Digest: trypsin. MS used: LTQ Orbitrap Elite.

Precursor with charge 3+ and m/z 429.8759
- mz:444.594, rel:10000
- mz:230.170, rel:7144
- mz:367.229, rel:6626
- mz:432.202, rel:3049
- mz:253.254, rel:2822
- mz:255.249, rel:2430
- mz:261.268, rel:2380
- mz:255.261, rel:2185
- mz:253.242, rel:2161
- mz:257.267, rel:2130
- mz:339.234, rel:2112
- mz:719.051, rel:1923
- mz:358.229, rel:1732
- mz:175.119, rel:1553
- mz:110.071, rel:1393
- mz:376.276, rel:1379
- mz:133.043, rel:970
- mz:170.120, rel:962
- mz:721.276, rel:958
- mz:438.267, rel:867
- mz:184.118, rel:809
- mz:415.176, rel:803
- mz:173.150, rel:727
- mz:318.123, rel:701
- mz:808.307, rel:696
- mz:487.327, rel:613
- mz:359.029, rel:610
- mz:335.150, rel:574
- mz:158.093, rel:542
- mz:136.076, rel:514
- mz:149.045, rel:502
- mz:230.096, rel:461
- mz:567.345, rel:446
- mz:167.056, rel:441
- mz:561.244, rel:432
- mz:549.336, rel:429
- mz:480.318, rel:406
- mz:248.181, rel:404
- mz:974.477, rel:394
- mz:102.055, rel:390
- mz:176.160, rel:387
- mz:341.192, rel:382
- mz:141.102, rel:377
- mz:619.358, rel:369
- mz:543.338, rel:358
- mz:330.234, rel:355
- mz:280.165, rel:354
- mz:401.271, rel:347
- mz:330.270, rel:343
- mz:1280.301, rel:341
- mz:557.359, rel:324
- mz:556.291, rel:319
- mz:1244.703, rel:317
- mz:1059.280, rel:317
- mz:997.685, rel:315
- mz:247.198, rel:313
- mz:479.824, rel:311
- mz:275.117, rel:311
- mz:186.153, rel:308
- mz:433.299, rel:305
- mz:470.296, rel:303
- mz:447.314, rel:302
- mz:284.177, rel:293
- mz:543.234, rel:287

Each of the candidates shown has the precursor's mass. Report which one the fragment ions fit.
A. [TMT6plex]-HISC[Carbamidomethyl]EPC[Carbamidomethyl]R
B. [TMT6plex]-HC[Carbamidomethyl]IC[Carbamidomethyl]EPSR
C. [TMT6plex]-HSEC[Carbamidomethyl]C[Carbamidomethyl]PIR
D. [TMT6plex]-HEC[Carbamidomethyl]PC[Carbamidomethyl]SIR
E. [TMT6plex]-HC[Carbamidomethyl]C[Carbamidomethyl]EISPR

Answer: A
b and y ions that find a matching peak: 11 for A, 3 for B, 3 for C, 3 for D and 3 for E.

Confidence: 0.99
Peak assignments: imm E (102.055), imm H (110.071), imm C(cam) (133.043), y1-NH3+ (158.093), y1+ (175.119), b1++ (184.118), whole tag (230.170), b3++ (284.177), y2-NH3+ (318.123), y2+ (335.150), a1+ (339.234), b1+ (367.229), y3-NH3+ (415.176), y3+ (432.202), b2+ (480.318), y4-H2O+ (543.234), b3-H2O+ (549.336), y4+ (561.244), b3+ (567.345), y5+ (721.276), y6+ (808.307)